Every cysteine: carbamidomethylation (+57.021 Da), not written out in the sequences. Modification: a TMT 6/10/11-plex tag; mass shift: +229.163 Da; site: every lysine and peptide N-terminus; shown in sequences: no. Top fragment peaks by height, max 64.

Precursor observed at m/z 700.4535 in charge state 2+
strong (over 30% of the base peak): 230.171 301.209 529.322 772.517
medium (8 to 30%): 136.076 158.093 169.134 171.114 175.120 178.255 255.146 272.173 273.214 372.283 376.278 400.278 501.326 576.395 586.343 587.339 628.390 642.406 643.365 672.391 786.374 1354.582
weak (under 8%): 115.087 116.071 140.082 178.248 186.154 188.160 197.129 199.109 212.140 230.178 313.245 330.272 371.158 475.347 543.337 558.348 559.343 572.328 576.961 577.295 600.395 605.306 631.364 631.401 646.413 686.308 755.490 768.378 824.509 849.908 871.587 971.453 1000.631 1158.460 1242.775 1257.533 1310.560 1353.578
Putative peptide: AVEVPVTVK 0.99
Modifications: only the fixed ones; Elemental formula: C59[13C]8H116N12[15N]2O17; Monoisotopic mass: 1398.8852 Da; Precursor mass error: +5.2 ppm; Share of listed intensity explained: 52%; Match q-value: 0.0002; Protein's organism: Desulfitobacterium hafniense; Measured neutral mass: 1398.892 Da; Order taken from the database: P5-V6
Fragment assignments: 376.278 [y1], 475.347 [y2], 576.395 [y3], 772.517 [y5], 871.587 [y6], 1000.631 [y7], 301.209 [b1], 400.278 [b2], 529.322 [b3], 628.390 [b4], 824.509 [b6], 755.490 [y5-NH3], 273.214 [a1], 372.283 [a2], 501.326 [a3], 600.395 [a4], 230.171 [tag ion]

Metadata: Biological source: Desulfitobacterium hafniense DCB-2. Sample details: strain: DCB-2; material: cells; extract: OFF-Gel peptide fraction; fraction: 07. Cleaved with trypsin. Acquisition: HCD on Orbitrap Fusion Lumos.